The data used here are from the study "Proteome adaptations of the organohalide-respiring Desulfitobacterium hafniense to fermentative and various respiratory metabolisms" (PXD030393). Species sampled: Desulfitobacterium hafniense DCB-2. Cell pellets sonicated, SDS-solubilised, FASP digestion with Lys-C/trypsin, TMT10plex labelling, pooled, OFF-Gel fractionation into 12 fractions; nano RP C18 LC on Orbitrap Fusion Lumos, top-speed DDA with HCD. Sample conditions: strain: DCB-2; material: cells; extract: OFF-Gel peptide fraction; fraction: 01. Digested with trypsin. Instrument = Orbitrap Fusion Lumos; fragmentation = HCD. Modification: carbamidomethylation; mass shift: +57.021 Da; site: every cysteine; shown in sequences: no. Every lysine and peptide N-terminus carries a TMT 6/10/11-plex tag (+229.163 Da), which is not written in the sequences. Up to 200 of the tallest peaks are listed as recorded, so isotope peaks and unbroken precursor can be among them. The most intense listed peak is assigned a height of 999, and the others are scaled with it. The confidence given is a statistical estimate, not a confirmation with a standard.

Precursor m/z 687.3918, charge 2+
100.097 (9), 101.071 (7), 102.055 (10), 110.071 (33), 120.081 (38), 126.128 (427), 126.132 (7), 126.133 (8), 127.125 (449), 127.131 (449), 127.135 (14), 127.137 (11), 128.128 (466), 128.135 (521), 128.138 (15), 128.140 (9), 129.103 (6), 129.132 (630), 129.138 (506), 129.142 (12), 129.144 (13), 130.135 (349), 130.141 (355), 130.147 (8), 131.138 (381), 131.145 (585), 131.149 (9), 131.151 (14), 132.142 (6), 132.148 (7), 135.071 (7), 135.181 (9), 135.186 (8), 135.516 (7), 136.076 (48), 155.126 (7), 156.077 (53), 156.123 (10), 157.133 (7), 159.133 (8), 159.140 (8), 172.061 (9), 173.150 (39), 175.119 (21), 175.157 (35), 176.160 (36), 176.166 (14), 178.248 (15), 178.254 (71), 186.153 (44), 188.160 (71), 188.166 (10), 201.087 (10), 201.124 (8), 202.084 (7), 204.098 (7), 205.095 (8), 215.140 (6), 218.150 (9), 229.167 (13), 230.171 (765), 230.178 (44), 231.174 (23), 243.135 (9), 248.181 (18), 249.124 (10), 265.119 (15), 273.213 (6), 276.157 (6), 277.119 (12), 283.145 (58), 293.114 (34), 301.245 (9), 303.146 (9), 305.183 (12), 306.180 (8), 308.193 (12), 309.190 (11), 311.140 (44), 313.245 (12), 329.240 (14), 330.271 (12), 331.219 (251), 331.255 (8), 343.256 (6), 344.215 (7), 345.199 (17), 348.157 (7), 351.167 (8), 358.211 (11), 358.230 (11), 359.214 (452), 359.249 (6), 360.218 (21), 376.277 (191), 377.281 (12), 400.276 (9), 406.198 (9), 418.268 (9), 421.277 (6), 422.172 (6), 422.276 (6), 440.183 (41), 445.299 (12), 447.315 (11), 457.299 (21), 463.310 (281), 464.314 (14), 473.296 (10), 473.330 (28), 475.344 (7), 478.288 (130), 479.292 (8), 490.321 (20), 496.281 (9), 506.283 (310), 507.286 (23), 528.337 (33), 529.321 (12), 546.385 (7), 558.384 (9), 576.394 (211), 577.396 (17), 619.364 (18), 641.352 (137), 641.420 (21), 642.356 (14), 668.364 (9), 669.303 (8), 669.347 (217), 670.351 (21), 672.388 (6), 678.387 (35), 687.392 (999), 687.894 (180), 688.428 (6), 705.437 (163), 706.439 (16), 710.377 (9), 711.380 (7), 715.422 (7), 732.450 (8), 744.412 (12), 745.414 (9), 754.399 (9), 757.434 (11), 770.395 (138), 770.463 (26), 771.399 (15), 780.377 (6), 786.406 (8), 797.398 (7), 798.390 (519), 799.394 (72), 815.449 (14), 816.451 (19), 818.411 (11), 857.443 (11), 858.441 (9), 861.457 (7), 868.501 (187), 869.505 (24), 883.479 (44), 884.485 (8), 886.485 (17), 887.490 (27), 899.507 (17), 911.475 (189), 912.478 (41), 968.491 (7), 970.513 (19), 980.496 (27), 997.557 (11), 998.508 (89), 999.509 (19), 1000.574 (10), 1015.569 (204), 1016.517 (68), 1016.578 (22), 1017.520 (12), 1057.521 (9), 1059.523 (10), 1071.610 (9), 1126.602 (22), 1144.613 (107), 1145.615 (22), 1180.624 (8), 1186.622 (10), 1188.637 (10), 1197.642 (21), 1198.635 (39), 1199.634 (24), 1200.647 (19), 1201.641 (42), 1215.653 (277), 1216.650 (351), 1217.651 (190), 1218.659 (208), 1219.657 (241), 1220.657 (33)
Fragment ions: 102.055 [immonium E], 120.081 [immonium F], 126.128 [reporter], 126.132 [reporter], 126.133 [reporter], 127.125 [reporter], 127.131 [reporter], 127.135 [reporter], 127.137 [reporter], 128.128 [reporter], 128.135 [reporter], 128.138 [reporter], 128.140 [reporter], 129.132 [reporter], 129.138 [reporter], 129.142 [reporter], 129.144 [reporter], 130.135 [reporter], 130.141 [reporter], 130.147 [reporter], 131.138 [reporter], 131.145 [reporter], 131.149 [reporter], 131.151 [reporter], 136.076 [immonium Y], 201.124 [int(LS)], 215.140 [int(EL-28)], 230.171 [cleaved tag], 231.174 [cleaved tag M+1], 243.135 [int(EL)], 265.119 [int(YE-28)], 283.145 [int(FY-28)], 293.114 [int(YE)], 311.140 [int(FY)], 331.219 [a1], 344.215 [y4-18^2+], 359.214 [b1], 359.249 [y1-17], 360.218 [b1 M+1], 376.277 [y1], 377.281 [y1 M+1], 406.198 [int(YEL)], 422.172 [int(FYE-18)], 440.183 [int(FYE)], 445.299 [y2-18], 463.310 [y2], 464.314 [y2 M+1], 478.288 [a2], 479.292 [a2 M+1], 506.283 [b2], 507.286 [b2 M+1], 558.384 [y3-18], 576.394 [y3], 577.396 [y3 M+1], 641.352 [a3], 642.356 [a3 M+1], 669.347 [b3], 670.351 [b3 M+1], 678.387 [precursor-18^2+], 687.392 [precursor^2+], 687.894 [precursor^2+ M+1], 705.437 [y4], 706.439 [y4 M+1], 770.395 [a4], 771.399 [a4 M+1], 780.377 [b4-18], 798.390 [b4], 799.394 [b4 M+1], 868.501 [y5], 869.505 [y5 M+1], 883.479 [a5], 884.485 [a5 M+1], 911.475 [b5], 912.478 [b5 M+1], 970.513 [a6], 980.496 [b6-18], 997.557 [y6-18], 998.508 [b6], 999.509 [b6 M+1], 1015.569 [y6], 1016.578 [y6 M+1]
Proposed peptide: EFYELSK
Reliability: high
Molecular formula: C59[13C]8H102N10[15N]2O18
Precursor error: +3.4 ppm
Share of listed intensity explained: 79%
Cleavages seen: 6 of 6
Protein: 2-hydroxyglutaryl-CoA dehydratase D-component (Dhaf_3912, B8FSD9)
Stretches of unproven order: none